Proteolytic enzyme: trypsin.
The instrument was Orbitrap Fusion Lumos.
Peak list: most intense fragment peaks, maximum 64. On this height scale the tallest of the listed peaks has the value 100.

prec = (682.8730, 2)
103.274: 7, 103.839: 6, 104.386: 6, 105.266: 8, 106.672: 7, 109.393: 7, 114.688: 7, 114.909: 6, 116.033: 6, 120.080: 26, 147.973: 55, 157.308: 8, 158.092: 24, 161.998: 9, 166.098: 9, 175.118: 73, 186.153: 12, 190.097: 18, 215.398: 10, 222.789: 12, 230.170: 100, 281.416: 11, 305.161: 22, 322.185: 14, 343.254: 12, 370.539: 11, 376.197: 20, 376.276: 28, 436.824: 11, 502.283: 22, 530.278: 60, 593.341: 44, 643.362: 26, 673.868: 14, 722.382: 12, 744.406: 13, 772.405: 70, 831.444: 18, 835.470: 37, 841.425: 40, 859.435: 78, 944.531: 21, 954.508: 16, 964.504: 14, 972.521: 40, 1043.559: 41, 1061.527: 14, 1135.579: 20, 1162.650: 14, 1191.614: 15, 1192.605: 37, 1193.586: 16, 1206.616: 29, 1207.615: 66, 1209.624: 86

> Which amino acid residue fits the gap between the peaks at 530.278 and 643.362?
The spacing comes out at 113.084. That corresponds to leucine or isoleucine (L/I), residue mass 113.084.

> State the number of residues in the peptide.
A total of 10 residues.

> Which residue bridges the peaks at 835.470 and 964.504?
Gap of 129.034 observed, consistent with residue mass 129.043 for glutamate (E).

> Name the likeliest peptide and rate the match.
[+229.1629]-GNELESIAFR (99%)

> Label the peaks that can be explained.
120.08 Imm-F, 158.09 y(1)-NH3, 175.12 y(1), 230.17 intact tag, 305.16 y(2)-NH3, 322.19 y(2), 376.20 y(3)-NH3, 502.28 a(3), 530.28 b(3), 593.34 y(5), 643.36 b(4), 673.87 precursor-H2O++, 722.38 y(6), 744.41 a(5), 772.41 b(5), 831.44 a(6), 835.47 y(7), 841.43 b(6)-H2O, 859.44 b(6), 944.53 a(7), 954.51 b(7)-H2O, 964.50 y(8), 972.52 b(7), 1043.56 b(8), 1061.53 y(9)-NH3

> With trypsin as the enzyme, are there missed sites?
Missed cleavages: none.